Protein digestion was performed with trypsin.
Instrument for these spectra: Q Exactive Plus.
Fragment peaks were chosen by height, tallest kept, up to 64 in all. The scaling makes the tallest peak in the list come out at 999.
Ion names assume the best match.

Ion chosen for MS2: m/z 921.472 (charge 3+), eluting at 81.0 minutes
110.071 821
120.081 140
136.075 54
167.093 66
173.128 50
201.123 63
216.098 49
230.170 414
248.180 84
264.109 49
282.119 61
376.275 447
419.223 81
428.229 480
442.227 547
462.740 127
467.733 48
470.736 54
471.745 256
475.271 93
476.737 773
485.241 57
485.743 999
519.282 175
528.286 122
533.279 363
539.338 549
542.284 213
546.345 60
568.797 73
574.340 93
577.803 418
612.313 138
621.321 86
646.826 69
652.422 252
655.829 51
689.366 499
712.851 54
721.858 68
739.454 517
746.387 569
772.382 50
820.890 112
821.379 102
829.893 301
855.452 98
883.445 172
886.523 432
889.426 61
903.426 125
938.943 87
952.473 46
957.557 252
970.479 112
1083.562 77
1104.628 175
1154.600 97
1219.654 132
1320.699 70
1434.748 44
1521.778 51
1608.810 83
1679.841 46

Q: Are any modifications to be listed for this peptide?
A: Yes, it has a TMT 6/10/11-plex tag on the N-terminus and a TMT 6/10/11-plex tag on K22.

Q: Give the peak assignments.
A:
imm H 110.071
imm F 120.081
imm Y 136.075
internal SL-CO 173.128
internal SL 201.123
internal NT 216.098
tag ion 230.170
internal GHS-H2O 264.109
internal GHS 282.119
y1 376.275
b7++ 442.227
b3 475.271
b8-H2O++ 476.737
b8++ 485.743
b9-H2O++ 533.279
y2 539.338
b9++ 542.284
a4 546.345
b10-H2O++ 568.797
b4 574.340
b10++ 577.803
b11-H2O++ 612.313
b11++ 621.321
y3 652.422
b12-H2O++ 655.829
b5 689.366
b13-H2O++ 712.851
b13++ 721.858
y4 739.454
b6 746.387
b14++ 772.382
b15-H2O++ 820.890
b15-NH3++ 821.379
b15++ 829.893
a7 855.452
b7 883.445
y5 886.523
b16++ 903.426
b17++ 938.943
b8-H2O 952.473
y6 957.557
b8 970.479
b9 1083.562
y7 1104.628
b10 1154.600
y8 1219.654
y9 1320.699
y10 1434.748
y11 1521.778
y12 1608.810
y13 1679.841

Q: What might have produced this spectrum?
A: (tmt)-GTSVDGHSLASSNTDFAFSLYK(tmt) (confident)

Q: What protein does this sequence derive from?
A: Serpin A3-8 (SERPINA3-8, A6QPQ2), residues 38 to 59 (other genes whose proteins hold it: 3).

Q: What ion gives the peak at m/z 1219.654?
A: The peak at m/z 1219.654 is y8: the last 8 residues (DFAFSLYK), charge 1+.